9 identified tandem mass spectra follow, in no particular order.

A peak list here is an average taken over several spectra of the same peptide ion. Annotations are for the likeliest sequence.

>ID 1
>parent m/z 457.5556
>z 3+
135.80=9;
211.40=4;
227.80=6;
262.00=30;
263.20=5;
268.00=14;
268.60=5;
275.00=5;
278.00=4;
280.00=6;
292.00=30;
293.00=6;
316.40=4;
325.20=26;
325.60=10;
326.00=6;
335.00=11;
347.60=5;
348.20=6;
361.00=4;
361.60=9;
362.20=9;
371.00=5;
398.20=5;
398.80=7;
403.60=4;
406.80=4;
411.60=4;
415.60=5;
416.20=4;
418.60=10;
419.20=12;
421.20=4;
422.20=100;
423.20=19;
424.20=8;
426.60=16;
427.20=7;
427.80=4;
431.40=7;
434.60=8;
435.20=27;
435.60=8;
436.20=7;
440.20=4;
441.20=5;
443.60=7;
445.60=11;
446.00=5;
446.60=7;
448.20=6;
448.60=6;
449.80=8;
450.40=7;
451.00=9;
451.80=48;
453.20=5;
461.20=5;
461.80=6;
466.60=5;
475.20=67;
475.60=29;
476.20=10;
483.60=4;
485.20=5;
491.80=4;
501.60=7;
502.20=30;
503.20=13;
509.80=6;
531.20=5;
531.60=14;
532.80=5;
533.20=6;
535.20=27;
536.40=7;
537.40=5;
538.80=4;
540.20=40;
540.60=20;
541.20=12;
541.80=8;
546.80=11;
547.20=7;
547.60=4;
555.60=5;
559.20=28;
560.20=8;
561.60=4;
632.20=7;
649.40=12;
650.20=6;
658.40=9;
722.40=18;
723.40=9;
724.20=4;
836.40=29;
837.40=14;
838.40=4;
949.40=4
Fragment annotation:
262.00,y2+
422.20,y3+
535.20,y4+
649.40,y5+
325.20,y5++
435.20,y7++
540.20,y9++
292.00,b2+
502.20,b4+
559.20,b5+
722.40,b6+
361.60,b6++
836.40,b7+
418.60,b7++
949.40,b8+
475.20,b8++
451.80,precursor-H2O+++
423.20,y3+ isotope
503.20,b4+ isotope
560.20,b5+ isotope
723.40,b6+ isotope
837.40,b7+ isotope
What it could be: {"YQPIGYNLC[Carbamidomethyl]SR": "99%"}
Elemental formula: C60H91N17O18S; Theoretical neutral mass: 1369.6449 Da; Explained intensity: 52%

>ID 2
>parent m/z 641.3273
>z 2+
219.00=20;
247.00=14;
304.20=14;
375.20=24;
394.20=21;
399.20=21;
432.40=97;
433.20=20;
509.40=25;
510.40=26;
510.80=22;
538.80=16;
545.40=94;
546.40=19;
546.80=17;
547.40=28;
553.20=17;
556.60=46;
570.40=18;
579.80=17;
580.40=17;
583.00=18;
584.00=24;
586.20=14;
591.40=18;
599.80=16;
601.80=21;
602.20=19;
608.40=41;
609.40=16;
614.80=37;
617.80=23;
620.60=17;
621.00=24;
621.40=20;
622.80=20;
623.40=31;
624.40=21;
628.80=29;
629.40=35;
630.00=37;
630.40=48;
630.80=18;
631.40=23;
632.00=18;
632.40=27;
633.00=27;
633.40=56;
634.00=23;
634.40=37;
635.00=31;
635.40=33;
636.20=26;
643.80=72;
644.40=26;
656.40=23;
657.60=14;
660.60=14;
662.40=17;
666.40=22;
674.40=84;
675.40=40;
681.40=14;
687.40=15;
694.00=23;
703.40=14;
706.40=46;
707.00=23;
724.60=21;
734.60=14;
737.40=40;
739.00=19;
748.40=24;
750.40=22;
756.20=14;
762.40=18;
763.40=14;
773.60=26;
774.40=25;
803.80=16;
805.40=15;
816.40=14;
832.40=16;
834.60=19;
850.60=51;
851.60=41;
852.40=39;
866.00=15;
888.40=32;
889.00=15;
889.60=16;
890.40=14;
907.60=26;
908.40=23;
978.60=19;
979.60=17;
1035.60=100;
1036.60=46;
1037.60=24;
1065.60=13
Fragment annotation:
304.20,y2+
375.20,y3+
432.40,y4+
545.40,y5+
674.40,y6+
773.60,y7+
888.40,y8+
1035.60,y9+
394.20,b3+
509.40,b4+
608.40,b5+
737.40,b6+
850.60,b7+
907.60,b8+
978.60,b9+
656.40,y6-H2O+
632.40,precursor-H2O++
433.20,y4+ isotope
546.40,y5+ isotope
609.40,b5+ isotope
675.40,y6+ isotope
1036.60,y9+ isotope
What it could be: {"VFFDVEIGAER": "99%"}
Elemental formula: C59H88N14O18; Theoretical neutral mass: 1280.6401 Da; Explained intensity: 33%

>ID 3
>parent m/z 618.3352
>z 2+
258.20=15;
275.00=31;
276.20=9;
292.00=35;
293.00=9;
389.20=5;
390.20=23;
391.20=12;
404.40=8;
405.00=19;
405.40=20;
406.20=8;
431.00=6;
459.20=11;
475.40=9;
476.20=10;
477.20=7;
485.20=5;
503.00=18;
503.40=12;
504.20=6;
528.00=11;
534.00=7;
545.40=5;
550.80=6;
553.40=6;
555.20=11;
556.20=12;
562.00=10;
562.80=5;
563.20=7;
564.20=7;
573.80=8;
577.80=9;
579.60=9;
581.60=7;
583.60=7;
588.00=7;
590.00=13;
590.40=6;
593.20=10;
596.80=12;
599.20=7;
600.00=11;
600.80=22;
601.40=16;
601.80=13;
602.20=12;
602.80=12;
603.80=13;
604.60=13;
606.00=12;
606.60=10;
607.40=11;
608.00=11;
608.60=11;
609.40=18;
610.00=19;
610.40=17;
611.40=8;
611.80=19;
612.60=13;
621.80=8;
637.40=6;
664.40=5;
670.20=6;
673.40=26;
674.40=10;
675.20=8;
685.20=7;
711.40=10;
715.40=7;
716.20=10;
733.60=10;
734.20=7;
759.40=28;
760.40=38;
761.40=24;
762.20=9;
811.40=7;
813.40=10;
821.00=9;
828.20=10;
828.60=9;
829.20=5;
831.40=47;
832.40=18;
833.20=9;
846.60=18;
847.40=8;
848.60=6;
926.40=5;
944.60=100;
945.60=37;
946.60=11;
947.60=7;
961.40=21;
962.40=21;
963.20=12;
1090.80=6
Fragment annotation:
275.00,y2+
390.20,y3+
503.40,y4+
673.40,y6+
760.40,y7+
831.40,y8+
944.60,y9+
292.00,b2+
405.00,b3+
476.20,b4+
846.60,b8+
961.40,b9+
485.20,y4-H2O+
926.40,y9-H2O+
459.20,b4-NH3+
715.40,b7-H2O+
609.40,precursor-H2O++
674.40,y6+ isotope
761.40,y7+ isotope
832.40,y8+ isotope
847.40,b8+ isotope
945.60,y9+ isotope
What it could be: {"YQLASGLIDQK": "99%"}
Elemental formula: C55H90N14O18; Theoretical neutral mass: 1234.6558 Da; Explained intensity: 40%

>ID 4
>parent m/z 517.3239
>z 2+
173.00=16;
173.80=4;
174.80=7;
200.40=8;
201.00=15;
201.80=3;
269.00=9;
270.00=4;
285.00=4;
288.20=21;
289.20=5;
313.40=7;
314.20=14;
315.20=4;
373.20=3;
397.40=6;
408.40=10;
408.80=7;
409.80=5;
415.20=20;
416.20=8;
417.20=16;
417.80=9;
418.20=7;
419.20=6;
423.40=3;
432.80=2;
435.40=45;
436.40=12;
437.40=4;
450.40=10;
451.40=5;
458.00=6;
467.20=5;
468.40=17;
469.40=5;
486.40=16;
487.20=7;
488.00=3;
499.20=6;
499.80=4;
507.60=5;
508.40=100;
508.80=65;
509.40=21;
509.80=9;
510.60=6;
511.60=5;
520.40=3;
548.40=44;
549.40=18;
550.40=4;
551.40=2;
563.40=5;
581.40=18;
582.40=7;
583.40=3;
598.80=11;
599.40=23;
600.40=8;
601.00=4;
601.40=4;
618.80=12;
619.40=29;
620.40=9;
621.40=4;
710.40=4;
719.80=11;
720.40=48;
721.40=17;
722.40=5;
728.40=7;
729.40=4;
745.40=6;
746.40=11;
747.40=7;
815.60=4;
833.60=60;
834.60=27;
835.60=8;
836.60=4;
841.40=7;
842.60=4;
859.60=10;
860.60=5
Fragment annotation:
288.20,y2+
435.40,y3+
548.40,y4+
619.40,y5+
720.40,y6+
833.60,y7+
201.00,b2+
314.20,b3+
415.20,b4+
486.40,b5+
599.40,b6+
746.40,b7+
859.60,b8+
815.60,y7-H2O+
581.40,b6-H2O+
728.40,b7-H2O+
417.20,y3-H2O+ or y7++
508.40,precursor-H2O++
416.20,b4+ isotope
436.40,y3+ isotope
487.20,b5+ isotope
549.40,y4+ isotope
582.40,b6-H2O+ isotope
600.40,b6+ isotope
620.40,y5+ isotope
721.40,y6+ isotope
729.40,b7-H2O+ isotope
747.40,b7+ isotope
834.60,y7+ isotope
860.60,b8+ isotope
What it could be: {"SLLTALFIR": "99%"}
Elemental formula: C49H84N12O12; Theoretical neutral mass: 1032.6332 Da; Explained intensity: 61%

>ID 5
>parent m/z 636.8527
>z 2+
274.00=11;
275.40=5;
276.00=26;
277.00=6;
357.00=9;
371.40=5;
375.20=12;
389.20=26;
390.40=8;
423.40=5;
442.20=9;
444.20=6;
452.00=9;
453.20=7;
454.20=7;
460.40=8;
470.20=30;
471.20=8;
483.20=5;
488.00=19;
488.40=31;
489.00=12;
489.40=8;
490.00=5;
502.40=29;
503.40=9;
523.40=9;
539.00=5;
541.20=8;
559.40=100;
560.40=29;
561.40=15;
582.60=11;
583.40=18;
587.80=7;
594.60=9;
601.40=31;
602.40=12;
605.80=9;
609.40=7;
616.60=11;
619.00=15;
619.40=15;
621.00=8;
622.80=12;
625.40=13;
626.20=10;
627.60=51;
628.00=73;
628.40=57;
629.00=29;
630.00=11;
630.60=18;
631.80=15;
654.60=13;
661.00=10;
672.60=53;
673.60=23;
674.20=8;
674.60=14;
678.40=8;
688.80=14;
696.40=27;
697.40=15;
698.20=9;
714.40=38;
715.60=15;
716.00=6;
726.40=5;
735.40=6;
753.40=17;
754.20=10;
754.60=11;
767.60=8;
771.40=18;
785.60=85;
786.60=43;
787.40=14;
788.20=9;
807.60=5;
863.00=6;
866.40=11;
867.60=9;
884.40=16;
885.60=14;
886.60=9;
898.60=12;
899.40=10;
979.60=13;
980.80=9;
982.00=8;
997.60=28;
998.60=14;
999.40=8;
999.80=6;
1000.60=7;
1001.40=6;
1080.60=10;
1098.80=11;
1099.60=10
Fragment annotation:
389.20,y3+
488.40,y4+
601.40,y5+
714.40,y6+
771.40,y7+
452.00,y8++
502.40,b5+
559.40,b6+
672.60,b7+
785.60,b8+
1098.80,b11+
583.40,y5-H2O+
541.20,b6-H2O+
1080.60,b11-H2O+
628.00,precursor-H2O++
390.40,y3+ isotope
503.40,b5+ isotope
560.40,b6+ isotope
602.40,y5+ isotope
673.60,b7+ isotope
715.60,y6+ isotope
786.60,b8+ isotope
What it could be: {"SPSVMGILVVDR": "99%"}
Elemental formula: C55H97N15O17S; Theoretical neutral mass: 1271.6908 Da; Explained intensity: 42%

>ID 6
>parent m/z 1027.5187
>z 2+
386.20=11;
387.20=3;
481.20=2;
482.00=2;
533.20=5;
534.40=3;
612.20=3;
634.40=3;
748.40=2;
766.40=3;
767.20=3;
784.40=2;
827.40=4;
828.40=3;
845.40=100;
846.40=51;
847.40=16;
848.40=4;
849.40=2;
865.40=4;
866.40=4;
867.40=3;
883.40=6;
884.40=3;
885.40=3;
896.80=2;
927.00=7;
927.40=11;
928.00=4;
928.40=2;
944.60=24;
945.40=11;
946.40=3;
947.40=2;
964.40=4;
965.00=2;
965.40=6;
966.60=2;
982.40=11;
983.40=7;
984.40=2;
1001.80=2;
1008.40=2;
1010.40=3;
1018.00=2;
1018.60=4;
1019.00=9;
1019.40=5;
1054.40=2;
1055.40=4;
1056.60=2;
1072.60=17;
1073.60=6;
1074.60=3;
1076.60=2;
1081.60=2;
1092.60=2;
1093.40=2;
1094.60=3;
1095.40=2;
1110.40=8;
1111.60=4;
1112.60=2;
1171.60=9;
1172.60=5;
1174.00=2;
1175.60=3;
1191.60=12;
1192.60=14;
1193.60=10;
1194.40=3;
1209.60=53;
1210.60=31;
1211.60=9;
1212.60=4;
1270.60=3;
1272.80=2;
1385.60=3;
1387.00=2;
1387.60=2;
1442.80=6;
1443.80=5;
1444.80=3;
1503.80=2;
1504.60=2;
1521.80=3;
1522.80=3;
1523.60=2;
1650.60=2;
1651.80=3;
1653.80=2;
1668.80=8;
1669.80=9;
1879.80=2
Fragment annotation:
386.20,y3+
533.20,y4+
634.40,y5+
748.40,y6+
845.40,y7+
944.60,y8+
1072.60,y9+
1171.60,y10+
1270.60,y11+
1442.80,y13+
927.00,y17++
612.20,b6+
784.40,b8+
883.40,b9+
982.40,b10+
1110.40,b11+
1209.60,b12+
1521.80,b15+
1668.80,b16+
827.40,y7-H2O+
481.20,b5-H2O+
766.40,b8-H2O+
865.40,b9-H2O+
964.40,b10-H2O+
965.40,b10-NH3+
1092.60,b11-H2O+
1093.40,b11-NH3+
1191.60,b12-H2O+
1192.60,b12-NH3+
1503.80,b15-H2O+
1651.80,b16-NH3+
1018.60,precursor-H2O++
387.20,y3+ isotope
846.40,y7+ isotope
884.40,b9+ isotope
945.40,y8+ isotope
966.60,b10-NH3+ isotope
983.40,b10+ isotope
1073.60,y9+ isotope
1111.60,b11+ isotope
1172.60,y10+ isotope
1193.60,b12-NH3+ isotope
1210.60,b12+ isotope
1443.80,y13+ isotope
1669.80,b16+ isotope
What it could be: {"SNPEAIGDVVQVPNTFPNR": "99%"}
Elemental formula: C89H140N26O30; Theoretical neutral mass: 2053.0229 Da; Explained intensity: 75%

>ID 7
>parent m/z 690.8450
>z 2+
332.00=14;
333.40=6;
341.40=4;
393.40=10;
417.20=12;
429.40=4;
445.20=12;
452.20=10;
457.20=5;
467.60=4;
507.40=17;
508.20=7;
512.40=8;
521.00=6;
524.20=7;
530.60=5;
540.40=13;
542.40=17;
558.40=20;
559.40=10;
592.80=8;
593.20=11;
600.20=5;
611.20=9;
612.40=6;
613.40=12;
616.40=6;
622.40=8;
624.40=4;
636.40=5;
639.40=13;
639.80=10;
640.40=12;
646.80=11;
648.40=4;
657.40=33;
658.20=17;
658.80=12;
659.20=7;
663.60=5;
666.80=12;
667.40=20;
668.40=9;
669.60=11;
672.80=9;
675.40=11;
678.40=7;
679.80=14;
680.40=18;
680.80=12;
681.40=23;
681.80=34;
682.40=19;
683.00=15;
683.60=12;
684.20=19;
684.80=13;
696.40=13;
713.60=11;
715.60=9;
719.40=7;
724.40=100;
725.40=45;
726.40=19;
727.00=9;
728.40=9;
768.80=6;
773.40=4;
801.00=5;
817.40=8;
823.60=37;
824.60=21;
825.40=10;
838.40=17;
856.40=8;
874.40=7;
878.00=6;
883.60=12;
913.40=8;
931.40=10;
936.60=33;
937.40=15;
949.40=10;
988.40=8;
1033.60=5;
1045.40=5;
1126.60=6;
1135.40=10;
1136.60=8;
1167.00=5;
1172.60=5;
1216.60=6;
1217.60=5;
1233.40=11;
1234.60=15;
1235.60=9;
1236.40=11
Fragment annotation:
393.40,y3+
507.40,y5+
667.40,y6+
724.40,y7+
823.60,y8+
936.60,y9+
445.20,b4+
558.40,b5+
657.40,b6+
874.40,b8+
931.40,b9+
988.40,b10+
1234.60,b12+
540.40,b5-H2O+
639.40,b6-H2O+
696.40,b7-H2O+
856.40,b8-H2O+
913.40,b9-H2O+
1216.60,b12-H2O+
417.20,a4+
681.80,precursor-H2O++
508.20,y5+ isotope
559.40,b5+ isotope
668.40,y6+ isotope
725.40,y7+ isotope
824.60,y8+ isotope
937.40,y9+ isotope
1217.60,b12-H2O+ isotope
1235.60,b12+ isotope
What it could be: {"TDDILVGC[Carbamidomethyl]GGFVK": "99%"}
Elemental formula: C60H97N15O20S; Theoretical neutral mass: 1379.6755 Da; Explained intensity: 46%

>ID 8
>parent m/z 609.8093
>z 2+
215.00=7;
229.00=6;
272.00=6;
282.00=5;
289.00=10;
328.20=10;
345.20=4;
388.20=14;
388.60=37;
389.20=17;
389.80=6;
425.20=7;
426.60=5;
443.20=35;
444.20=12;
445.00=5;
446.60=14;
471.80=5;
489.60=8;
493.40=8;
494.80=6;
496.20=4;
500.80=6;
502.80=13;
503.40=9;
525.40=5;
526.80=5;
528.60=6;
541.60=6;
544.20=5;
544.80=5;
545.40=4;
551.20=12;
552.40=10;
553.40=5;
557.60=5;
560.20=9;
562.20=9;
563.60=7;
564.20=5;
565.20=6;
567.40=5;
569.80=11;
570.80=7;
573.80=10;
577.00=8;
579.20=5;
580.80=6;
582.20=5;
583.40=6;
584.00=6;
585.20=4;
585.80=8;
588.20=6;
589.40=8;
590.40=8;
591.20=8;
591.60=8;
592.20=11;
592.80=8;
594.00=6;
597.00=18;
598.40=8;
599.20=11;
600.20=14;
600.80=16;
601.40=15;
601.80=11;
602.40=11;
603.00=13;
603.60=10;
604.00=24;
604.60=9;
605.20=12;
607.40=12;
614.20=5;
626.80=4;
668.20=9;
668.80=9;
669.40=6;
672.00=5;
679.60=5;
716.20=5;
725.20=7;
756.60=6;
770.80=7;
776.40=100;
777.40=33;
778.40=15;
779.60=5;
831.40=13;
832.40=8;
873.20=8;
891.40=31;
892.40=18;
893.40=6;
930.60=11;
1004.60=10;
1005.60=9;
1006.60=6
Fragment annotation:
388.20,y3+
551.20,y4+
776.40,y6+
388.60,y6++
891.40,y7+
1004.60,y8+
502.80,y8++
215.00,b2+
328.20,b3+
443.20,b4+
668.20,b6+
831.40,b7+
425.20,b4-H2O+
600.80,precursor-H2O++
444.20,b4+ isotope
777.40,y6+ isotope
832.40,b7+ isotope
892.40,y7+ isotope
What it could be: {"VDIDPQYVNR": "99%"}
Elemental formula: C53H83N15O18; Theoretical neutral mass: 1217.6041 Da; Explained intensity: 37%

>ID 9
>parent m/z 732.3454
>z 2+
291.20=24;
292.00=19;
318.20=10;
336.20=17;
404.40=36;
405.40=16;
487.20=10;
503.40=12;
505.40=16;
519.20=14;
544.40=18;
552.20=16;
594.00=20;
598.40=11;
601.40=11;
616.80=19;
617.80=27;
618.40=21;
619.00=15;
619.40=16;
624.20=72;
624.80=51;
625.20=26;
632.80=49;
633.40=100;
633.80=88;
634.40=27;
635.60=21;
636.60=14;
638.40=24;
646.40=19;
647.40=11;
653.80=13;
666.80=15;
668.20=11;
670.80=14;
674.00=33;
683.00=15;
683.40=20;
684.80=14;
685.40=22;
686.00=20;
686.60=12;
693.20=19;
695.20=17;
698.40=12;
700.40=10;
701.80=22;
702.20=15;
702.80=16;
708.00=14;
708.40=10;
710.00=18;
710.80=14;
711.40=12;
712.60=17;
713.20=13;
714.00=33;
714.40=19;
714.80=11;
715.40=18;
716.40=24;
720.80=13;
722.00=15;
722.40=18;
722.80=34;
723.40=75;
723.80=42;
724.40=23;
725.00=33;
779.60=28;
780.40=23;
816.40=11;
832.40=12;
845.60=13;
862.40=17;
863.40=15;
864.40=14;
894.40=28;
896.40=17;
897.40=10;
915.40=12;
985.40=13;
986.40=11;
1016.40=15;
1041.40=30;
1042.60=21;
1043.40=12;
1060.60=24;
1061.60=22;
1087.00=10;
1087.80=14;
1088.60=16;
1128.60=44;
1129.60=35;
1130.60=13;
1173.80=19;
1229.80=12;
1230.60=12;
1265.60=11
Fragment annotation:
291.20,y3+
404.40,y4+
519.20,y5+
779.60,y7+
894.40,y8+
1041.40,y9+
1128.60,y10+
1265.60,y11+
633.40,y11++
336.20,b3+
685.40,b6+
816.40,b7+
1060.60,b9+
1230.60,b11+
318.20,b3-H2O+
723.40,precursor-H2O++
1129.60,y10+ isotope
What it could be: {"VVHSFDMEDIGSK": "99%"}
Elemental formula: C63H98N16O22S; Theoretical neutral mass: 1462.6762 Da; Explained intensity: 24%

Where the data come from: The sample comes from Danio rerio. Frag. method: CID. Low-resolution MS/MS; allow 0.5 m/z on fragment masses.